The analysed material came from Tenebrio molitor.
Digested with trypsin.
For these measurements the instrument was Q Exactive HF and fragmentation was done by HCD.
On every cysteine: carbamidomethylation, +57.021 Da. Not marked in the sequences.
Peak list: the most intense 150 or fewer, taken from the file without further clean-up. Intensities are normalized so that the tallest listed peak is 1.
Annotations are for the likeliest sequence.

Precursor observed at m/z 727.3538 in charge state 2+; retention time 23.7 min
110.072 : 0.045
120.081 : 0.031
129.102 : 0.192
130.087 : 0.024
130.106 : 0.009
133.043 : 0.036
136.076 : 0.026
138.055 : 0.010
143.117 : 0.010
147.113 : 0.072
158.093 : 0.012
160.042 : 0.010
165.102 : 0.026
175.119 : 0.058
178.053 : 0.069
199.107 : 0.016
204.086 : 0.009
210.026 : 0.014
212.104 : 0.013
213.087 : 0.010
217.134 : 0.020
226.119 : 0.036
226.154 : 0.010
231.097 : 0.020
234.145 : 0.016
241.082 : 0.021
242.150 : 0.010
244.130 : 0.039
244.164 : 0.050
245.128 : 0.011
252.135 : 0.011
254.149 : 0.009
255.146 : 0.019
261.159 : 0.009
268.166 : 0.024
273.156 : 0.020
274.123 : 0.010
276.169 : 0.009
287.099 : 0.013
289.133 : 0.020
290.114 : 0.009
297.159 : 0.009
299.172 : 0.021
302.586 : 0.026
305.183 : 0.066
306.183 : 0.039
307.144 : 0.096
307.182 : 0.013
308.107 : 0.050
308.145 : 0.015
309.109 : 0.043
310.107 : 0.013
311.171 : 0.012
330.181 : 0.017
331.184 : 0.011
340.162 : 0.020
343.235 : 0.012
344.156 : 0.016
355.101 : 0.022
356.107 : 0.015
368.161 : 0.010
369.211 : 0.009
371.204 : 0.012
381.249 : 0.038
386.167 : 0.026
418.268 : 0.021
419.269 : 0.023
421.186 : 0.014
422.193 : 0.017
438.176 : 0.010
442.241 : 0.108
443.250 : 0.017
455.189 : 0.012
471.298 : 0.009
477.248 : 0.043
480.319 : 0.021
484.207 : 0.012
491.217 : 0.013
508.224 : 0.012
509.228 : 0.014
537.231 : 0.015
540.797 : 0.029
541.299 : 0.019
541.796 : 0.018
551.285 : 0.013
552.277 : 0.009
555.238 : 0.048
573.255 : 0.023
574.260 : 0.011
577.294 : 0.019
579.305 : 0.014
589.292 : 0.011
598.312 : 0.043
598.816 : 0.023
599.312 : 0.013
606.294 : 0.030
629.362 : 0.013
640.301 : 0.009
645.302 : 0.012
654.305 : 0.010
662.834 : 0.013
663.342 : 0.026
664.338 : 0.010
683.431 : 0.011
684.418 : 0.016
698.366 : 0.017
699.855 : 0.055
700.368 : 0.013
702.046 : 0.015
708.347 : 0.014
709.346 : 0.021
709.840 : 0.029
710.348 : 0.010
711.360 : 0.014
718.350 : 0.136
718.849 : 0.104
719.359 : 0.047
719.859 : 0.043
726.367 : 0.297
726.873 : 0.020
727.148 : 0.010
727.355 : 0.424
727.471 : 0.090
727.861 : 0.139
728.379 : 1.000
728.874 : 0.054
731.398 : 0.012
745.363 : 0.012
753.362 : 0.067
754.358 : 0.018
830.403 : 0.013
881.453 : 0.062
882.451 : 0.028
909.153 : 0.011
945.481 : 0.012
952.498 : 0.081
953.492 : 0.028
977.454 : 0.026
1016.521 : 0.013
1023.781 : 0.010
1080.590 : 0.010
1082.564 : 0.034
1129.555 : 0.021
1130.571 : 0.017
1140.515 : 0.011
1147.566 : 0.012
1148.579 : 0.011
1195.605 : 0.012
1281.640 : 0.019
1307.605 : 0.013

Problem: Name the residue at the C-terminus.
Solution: It is lysine (K).

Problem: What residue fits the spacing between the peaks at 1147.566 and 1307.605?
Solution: Measured gap 160.039 versus residue mass 160.031: a match to cysteine (C) with carbamidomethylation.

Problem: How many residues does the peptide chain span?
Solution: 12 residues.

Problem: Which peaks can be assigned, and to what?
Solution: y1 (147.113), y2 (307.144), y4 (477.248), y5 (606.294), y6 (753.362), y7 (881.453), y8 (952.498), y9 (1080.590), y9^2 (540.797), y10 (1195.605), y10^2 (598.312), y11^2 (662.834), b5 (573.255), b8 (977.454), b10 (1147.566), b11 (1307.605), b11^2 (654.305), y1-H2O (129.102), y1-NH3 (130.087), y2-H2O (289.133), y2-NH3 (290.114), b2-H2O (241.082), b4-H2O (484.207), b5-H2O (555.238), b7-H2O (830.403), b9-NH3^2 (509.228), b10-H2O (1129.555), b11-H2O^2 (645.302), a2 (231.097), parent-H2O^2 (718.350), parent^2 (727.355), imm F (120.081), imm C(cam) (133.043), y1-H2O M+1 (130.106), y2 M+1 (308.145), y9^2 M+1 (541.299), y9^2 M+2 (541.796), b5 M+1 (574.260), y10^2 M+1 (598.816), y10^2 M+2 (599.312), parent-H2O^2 M+1 (718.849), parent^2 M+1 (727.861), y7 M+1 (882.451)

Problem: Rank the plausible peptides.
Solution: EEDKAKFEGLCK
Confidence: very strong
Could also be: none found

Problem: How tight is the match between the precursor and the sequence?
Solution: m/z calculated: 727.3532. Resulting error: +0.8 ppm.

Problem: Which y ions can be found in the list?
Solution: y1, y2, y4, y5, y6, y7, y8, y9, y10 and y11.

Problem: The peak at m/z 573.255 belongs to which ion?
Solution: m/z 573.255 is identified as b5, representing the first 5 residues (EEDKA), charge 1+.

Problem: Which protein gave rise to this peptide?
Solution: Heat shock protein 83 (GEV33_006628, A0A8J6HLF6), residues 551 to 562; the same sequence is also encoded elsewhere (other genes: 1).